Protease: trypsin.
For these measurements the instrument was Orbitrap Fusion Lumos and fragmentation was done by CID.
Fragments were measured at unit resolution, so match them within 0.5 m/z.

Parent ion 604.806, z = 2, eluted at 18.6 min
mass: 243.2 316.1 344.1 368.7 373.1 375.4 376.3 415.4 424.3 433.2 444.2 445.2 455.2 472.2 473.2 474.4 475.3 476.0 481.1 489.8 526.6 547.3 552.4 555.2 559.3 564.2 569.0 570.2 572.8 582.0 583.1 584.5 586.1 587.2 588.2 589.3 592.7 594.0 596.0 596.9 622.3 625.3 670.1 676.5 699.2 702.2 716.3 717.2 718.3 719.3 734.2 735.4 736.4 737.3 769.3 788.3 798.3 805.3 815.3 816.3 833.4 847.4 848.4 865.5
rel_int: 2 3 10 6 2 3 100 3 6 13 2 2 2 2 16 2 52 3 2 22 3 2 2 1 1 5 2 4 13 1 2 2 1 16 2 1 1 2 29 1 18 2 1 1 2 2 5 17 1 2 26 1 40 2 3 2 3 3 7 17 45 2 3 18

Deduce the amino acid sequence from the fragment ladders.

The precursor has m/z 604.806 and charge 2+, which gives a neutral mass of 1207.597 Da.

For the y series, read from the C-terminus and start from water plus a proton (19.018):
y1 376.3: +357.3 = K(+229.16)
y2 475.3: +99.0 = V
y3 622.3: +147.0 = maybe F, or M(+15.99)
y4 736.4: +114.1 = N
y5 865.5: +129.1 = E
From the last y ion up to MH+: 343.1 = a stretch of undetermined residues

b-ion series, N-terminus onward, starting at 1.007 (a proton):
b? 344.1: +343.1 = a stretch of undetermined residues
b? 473.2: +129.1 = E
b? 587.2: +114.0 = N
b? 734.2: +147.0 = maybe F, or M(+15.99)
b? 833.4: +99.2 = V
MH+ less water exceeds the last b ion by 357.2, corresponding to K(+229.16)

From these steps alone: [gap 343.1]EN[gap 147.0]VK[TMT6plex].

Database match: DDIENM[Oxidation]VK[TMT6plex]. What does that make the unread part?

Gap 343.1 -> DDI (343.138)
Gap 147.0 -> M[Oxidation] (147.035)
The peptide's calculated mass is 1207.596 Da.

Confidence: 0.99
What each peak is: a_3 at 316.1; b_3 at 344.1; y_4(2+) at 368.7; y_1 at 376.3; y_5(2+) at 433.2; a_4 at 445.2; b_4 at 473.2; y_2 at 475.3; y_6(2+) at 489.8; b_5-NH3 at 570.2; b_5 at 587.2; b_5 isotope at 588.2; parent-H2O(2+) at 596.0; y_3 at 622.3; b_6-H2O at 716.3; b_6-NH3 at 717.2; b_6-NH3 isotope at 718.3; b_6 at 734.2; b_6 isotope at 735.4; y_4 at 736.4; y_4 isotope at 737.3; a_7 at 805.3; b_7-H2O at 815.3; b_7-NH3 at 816.3; b_7 at 833.4; y_5-NH3 at 848.4; y_5 at 865.5